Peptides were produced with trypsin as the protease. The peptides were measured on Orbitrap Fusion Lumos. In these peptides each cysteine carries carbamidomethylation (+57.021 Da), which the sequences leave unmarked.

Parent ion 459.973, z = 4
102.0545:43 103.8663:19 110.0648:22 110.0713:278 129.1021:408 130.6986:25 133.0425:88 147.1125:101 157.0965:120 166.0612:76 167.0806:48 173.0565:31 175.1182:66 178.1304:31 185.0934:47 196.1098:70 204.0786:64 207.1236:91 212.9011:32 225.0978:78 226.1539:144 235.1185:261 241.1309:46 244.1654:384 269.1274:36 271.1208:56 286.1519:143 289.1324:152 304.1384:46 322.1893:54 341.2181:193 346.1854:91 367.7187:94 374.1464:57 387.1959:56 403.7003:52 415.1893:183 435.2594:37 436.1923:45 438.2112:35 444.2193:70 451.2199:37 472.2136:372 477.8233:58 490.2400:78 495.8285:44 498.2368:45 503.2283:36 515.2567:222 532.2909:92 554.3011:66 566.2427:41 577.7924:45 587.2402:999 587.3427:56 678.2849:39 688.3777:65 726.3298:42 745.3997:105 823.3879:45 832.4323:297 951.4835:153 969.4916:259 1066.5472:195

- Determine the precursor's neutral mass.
  It comes to 1835.863 Da, via (m/z − 1.00728) × 4.

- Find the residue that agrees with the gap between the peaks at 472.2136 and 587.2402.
  They sit 115.0266 apart, and that matches aspartate (D) (residue mass 115.0269).

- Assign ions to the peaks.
  147.11 = y1; 244.17 = y2; 532.29 = y4; 688.38 = y6; 745.40 = y7; 832.43 = y8; 969.49 = y9; 1066.55 = y10; 286.15 = b2; 415.19 = b3; 472.21 = b4; 587.24 = b5; 129.10 = y1-H2O; 226.15 = y2-H2O; 951.48 = y9-H2O; 269.13 = b2-NH3; 566.24 = b11-H2O 2+; 387.20 = a3; 444.22 = a4; 157.10 = int GV; 167.08 = int PS-H2O; 173.06 = int GD; 185.09 = int PS; 207.12 = int PH-CO; 225.10 = int HS; 235.12 = int PH; 289.13 = int CK; 374.15 = int GGVC; 436.19 = int PHSGG; 102.05 = immonium E; 110.07 = immonium H; 133.04 = immonium C(cam)

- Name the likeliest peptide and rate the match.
  REEGDPSPHSGGVCKPK (secure, 99%)

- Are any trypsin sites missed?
  1 missed: after R1.

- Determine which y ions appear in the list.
  y1, y2, y4, y6, y7, y8, y9 and y10.

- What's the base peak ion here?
  m/z 587.2402, ion b5, the first 5 residues (REEGD), charge 1+.

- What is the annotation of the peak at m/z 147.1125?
  What appears at m/z 147.1125 is y1, namely the last residue (K), charge 1+.